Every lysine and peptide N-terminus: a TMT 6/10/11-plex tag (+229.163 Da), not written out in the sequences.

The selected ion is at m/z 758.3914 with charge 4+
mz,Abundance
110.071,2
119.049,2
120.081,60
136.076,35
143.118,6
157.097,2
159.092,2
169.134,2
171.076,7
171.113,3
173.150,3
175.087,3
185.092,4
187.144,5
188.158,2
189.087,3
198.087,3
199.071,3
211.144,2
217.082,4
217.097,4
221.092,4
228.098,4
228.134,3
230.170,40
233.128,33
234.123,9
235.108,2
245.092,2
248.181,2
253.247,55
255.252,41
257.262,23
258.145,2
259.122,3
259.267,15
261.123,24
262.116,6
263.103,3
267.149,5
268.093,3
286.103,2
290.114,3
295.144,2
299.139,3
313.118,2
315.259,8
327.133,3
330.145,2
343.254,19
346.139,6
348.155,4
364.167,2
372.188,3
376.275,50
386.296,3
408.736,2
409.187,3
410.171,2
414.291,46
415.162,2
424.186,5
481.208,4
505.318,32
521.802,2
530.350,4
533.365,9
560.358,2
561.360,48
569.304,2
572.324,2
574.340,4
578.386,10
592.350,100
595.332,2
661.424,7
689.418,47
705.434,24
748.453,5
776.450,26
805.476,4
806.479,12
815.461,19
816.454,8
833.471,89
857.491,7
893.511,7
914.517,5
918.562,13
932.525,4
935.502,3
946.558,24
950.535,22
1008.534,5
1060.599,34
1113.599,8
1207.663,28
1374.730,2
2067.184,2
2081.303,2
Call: LAFQSGINFFDTSPYYGSTLSEK (prob. 0.99)
PTMs: only the fixed ones; Theoretical neutral mass: 3029.5428 Da; Error: -2.1 ppm; Matched intensity: 79%; Bond coverage: 17 of 22; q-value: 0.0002
Peak annotations: [(376.275, "y1"), (505.318, "y2"), (592.350, "y3"), (705.434, "y4"), (806.479, "y5"), (893.511, "y6"), (950.535, "y7"), (1113.599, "y8"), (343.254, "b1"), (414.291, "b2"), (561.360, "b3"), (689.418, "b4"), (776.450, "b5"), (833.471, "b6"), (946.558, "b7"), (1060.599, "b8"), (1207.663, "b9"), (574.340, "y3-H2O"), (932.525, "y7-H2O"), (815.461, "b6-H2O"), (315.259, "a1"), (386.296, "a2"), (533.365, "a3"), (661.424, "a4"), (748.453, "a5"), (805.476, "a6"), (918.562, "a7"), (143.118, "GI-CO internal"), (157.097, "SP-CO internal"), (171.076, "TS-H2O internal"), (171.113, "GI internal"), (185.092, "SP internal"), (189.087, "TS internal"), (199.071, "DT-H2O internal"), (217.082, "DT internal"), (221.092, "YG internal"), (228.134, "IN internal"), (233.128, "PY-CO internal"), (234.123, "NF-CO internal"), (235.108, "FD-CO internal"), (258.145, "SGI internal"), (261.123, "PY internal"), (262.116, "NF internal"), (263.103, "FD internal"), (267.149, "FF-CO internal"), (295.144, "FF internal"), (299.139, "YY-CO internal"), (327.133, "YY internal"), (330.145, "SPY-H2O internal"), (348.155, "SPY internal"), (372.188, "SGIN internal"), (409.187, "NFF internal"), (410.171, "FFD internal"), (424.186, "PYY internal"), (481.208, "PYYG internal"), (120.081, "imm. F"), (136.076, "imm. Y"), (230.170, "whole tag")]

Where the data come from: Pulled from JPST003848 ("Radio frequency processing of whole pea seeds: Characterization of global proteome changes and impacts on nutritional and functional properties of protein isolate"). The origin of the sample is Lathyrus oleraceus subsp. oleraceus. Sample details: material: seed protein isolate. Peptides were generated by digestion with trypsin. Mass spectrometer used: Q Exactive.